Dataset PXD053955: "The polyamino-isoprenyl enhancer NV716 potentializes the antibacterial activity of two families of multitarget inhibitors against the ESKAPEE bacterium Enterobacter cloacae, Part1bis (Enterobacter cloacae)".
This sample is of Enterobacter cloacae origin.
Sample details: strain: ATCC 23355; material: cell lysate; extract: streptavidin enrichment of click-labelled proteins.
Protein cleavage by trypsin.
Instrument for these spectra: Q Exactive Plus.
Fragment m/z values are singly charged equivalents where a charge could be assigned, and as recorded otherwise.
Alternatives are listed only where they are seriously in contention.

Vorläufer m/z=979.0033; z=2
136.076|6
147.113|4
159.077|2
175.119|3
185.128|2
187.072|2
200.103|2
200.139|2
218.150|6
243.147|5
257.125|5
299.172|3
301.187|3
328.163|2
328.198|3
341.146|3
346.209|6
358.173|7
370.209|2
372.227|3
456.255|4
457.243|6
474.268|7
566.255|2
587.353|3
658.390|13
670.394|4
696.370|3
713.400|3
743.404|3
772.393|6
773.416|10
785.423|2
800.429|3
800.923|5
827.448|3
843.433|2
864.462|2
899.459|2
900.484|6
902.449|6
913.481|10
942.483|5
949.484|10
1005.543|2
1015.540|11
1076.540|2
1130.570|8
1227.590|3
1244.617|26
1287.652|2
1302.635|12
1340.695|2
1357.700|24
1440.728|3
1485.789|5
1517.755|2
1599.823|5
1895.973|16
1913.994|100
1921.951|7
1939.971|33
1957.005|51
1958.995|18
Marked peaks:
y1 +K: 147.113
y2 +A: 218.150
y3 +Q: 346.209
y4 +Q: 474.268
y5 +L: 587.353
y6 +A: 658.390
y7 +D: 773.416
y8 +E: 902.449
y9 +L: 1015.540
y10 +D: 1130.570
y11 +N: 1244.617
y12 +L: 1357.700
y13 +K: 1485.789
y13(2+): 743.404
y14 +N: 1599.823
y14(2+): 800.429
b2 +DA: 187.072
b3 +K[+43.0058]: 358.173
b6 +NKL: 713.400
b7 +N: 827.448
y2-H2O: 200.139
y3-H2O: 328.198
y4-H2O: 456.255
y4-NH3: 457.243
y11-NH3: 1227.590
b3-NH3: 341.146
b6-NH3: 696.370
a2: 159.077
p: 1957.005
internal-QQA: 328.163
internal-LQQ: 370.209
Sequences that fit:
1) DAK[+43.0058]NKLNDLEDALQQAK, favoured, 80%
2) [+43.0058]-DAKNKLNDLEDALQQAK, outside chance, 5%
Protein: Keratin, type II cytoskeletal 1 (KRT1, P04264); Position in protein: 439-455; Measured neutral mass: 1955.992 Da